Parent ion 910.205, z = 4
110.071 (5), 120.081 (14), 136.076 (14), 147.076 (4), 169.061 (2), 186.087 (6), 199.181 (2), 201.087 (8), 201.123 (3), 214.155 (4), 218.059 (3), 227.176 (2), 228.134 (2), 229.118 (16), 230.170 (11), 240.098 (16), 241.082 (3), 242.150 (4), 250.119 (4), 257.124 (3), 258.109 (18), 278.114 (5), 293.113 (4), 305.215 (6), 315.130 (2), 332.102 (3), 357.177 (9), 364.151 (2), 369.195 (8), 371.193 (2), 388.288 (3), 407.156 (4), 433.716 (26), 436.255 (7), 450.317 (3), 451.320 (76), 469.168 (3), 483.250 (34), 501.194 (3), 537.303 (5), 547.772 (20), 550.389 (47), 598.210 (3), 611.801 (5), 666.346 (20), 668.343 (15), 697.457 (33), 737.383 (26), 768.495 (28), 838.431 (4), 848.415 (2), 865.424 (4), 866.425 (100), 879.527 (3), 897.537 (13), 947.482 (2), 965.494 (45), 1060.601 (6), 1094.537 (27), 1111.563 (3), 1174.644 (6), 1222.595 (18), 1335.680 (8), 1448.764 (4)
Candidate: [TMTpro]-MTEAEVEQLLAGQEDANGC[Carbamidomethyl]INYEAFVK[TMTpro] 0.99
Molecular formula: C145[13C]14H251N35[15N]4O53S2
Matched intensity: 80%
Backbone bonds with an ion: 17 of 26
Protein match: Myosin light chain 4 (MYL4, P12829)
Fragment assignments: {"120.08": "imm. F", "136.08": "imm. Y", "186.09": "internal GQ", "199.18": "internal LL-CO", "201.09": "internal EA", "201.12": "internal EV-CO", "214.16": "internal QL-CO", "218.06": "internal GC[Carbamidomethyl]", "227.18": "internal LL", "228.13": "internal IN", "229.12": "internal EV", "240.10": "internal EQ-H2O", "242.15": "internal QL", "250.12": "internal NY-CO", "257.12": "internal AGQ", "258.11": "internal EQ", "278.11": "internal NY", "293.11": "internal YE", "305.22": "cleaved tag", "315.13": "internal GQE", "332.10": "internal NGC[Carbamidomethyl]", "357.18": "internal VEQ", "364.15": "internal YEA", "371.19": "internal EQL", "407.16": "internal NYE", "436.26": "b(1)+", "451.32": "y(1)+", "537.30": "b(2)+", "550.39": "y(2)+", "666.35": "b(3)+", "697.46": "y(3)+", "737.38": "b(4)+", "768.50": "y(4)+", "838.43": "a(5)+", "848.42": "b(5)-H2O+", "866.43": "b(5)+", "879.53": "y(5)-H2O+", "897.54": "y(5)+", "947.48": "b(6)-H2O+", "965.49": "b(6)+", "1060.60": "y(6)+", "1094.54": "b(7)+", "1174.64": "y(7)+", "1222.60": "b(8)+", "1335.68": "b(9)+", "1448.76": "b(10)+"}

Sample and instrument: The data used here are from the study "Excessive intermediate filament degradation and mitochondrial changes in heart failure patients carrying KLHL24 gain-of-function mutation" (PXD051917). The sample was taken from Homo sapiens. Peptides were produced with trypsin as the protease. Fragmentation by HCD; spectra measured on Orbitrap Exploris 480.